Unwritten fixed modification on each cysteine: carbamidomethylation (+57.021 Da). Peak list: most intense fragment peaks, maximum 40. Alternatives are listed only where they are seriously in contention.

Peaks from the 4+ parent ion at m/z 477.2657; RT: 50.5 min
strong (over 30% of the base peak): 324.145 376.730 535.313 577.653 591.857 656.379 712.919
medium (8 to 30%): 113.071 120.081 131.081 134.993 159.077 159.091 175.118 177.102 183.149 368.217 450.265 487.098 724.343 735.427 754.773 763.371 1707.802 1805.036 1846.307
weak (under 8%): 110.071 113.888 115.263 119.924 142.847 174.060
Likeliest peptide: GTWHIQ[Deamidated]ILGFPLRPNR (0.95)
Modifications: deamidation on Q6
Elemental formula: C89H136N26O21
Mass error: -1.9 ppm
Matched intensity: 76%
Organism: Homo sapiens
Precursor neutral mass: 1905.034 Da
Assigned peaks:
m/z 110.071: immonium H
m/z 120.081: immonium F
m/z 131.081: a2
m/z 159.077: b2
m/z 159.091: immonium W
m/z 175.118: y1
m/z 324.145: int. WH
m/z 368.217: y6-NH3++
m/z 376.730: y6++
m/z 450.265: y7++
m/z 535.313: y9++
m/z 591.857: y10++
m/z 656.379: y11++
m/z 712.919: y12++
m/z 724.343: b6
m/z 735.427: y6-NH3

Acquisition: Source species: Homo sapiens. Digestion enzyme: trypsin. Note that fragmentation was by HCD.